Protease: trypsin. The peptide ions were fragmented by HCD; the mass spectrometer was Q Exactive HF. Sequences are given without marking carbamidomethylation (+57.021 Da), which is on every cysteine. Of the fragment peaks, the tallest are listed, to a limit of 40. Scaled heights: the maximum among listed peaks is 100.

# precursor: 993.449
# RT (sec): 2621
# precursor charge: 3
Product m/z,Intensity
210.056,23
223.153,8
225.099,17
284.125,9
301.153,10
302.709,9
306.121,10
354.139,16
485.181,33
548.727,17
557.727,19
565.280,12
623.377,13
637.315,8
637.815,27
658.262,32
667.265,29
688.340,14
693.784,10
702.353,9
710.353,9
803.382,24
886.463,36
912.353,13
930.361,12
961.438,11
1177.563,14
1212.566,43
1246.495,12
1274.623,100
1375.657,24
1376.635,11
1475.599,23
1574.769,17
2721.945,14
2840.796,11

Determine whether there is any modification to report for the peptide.
The answer is no.

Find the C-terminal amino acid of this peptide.
Lysine, written K.

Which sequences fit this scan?
HSEMPSSSSTTNSAAQTPSTSVTHSTTEK
Posterior probability: 99%

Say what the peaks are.
y5: 565.280
y6: 702.353
y7: 803.382
y11: 1177.563
y12: 1274.623
y12^2: 637.815
y13: 1375.657
y13^2: 688.340
y15: 1574.769
b2: 225.099
b3: 354.139
b4: 485.181
b9: 930.361
b12: 1246.495
b13^2: 667.265
b15: 1475.599
b9-18: 912.353
b11-18^2: 557.727
b13-18^2: 658.262
b14-18^2: 693.784
int. AQT: 301.153

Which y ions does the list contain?
y5, y6, y7, y11, y12, y13 and y15.

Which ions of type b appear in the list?
b2, b3, b4, b9, b12, b13 and b15.

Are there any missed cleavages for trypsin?
The peptide contains none.